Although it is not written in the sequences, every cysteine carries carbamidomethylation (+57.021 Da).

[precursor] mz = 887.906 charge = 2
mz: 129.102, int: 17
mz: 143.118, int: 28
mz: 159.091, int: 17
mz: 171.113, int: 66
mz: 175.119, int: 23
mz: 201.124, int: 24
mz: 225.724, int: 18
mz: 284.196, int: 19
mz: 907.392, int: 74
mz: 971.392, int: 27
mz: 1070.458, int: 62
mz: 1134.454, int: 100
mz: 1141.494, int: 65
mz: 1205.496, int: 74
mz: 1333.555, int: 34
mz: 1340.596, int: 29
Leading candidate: AVLSAQAYGM[Oxidation]NDEFSR
Reliability: highly likely
Matched intensity: 92%
Cleavages seen: 7 of 15
Peak identities:
- 1134.45: y9
- 907.39: y8-CH4SO
- 1205.50: y10
- 171.11: b2
- 1141.49: y10-CH4SO
- 1070.46: y9-CH4SO
- 1333.56: y11
- 1340.60: y12-CH4SO
- 143.12: a2
- 971.39: y8
- 201.12: int(LS)
- 175.12: y1
- 284.20: b3

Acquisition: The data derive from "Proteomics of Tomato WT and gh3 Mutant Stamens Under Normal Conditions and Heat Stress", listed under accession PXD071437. organism=Solanum lycopersicum. Stamens ground, lysed in SDT buffer, FASP tryptic digestion, nano-UPLC coupled to Q Exactive Plus orbitrap mass spectrometer. Proteolysis was carried out with trypsin.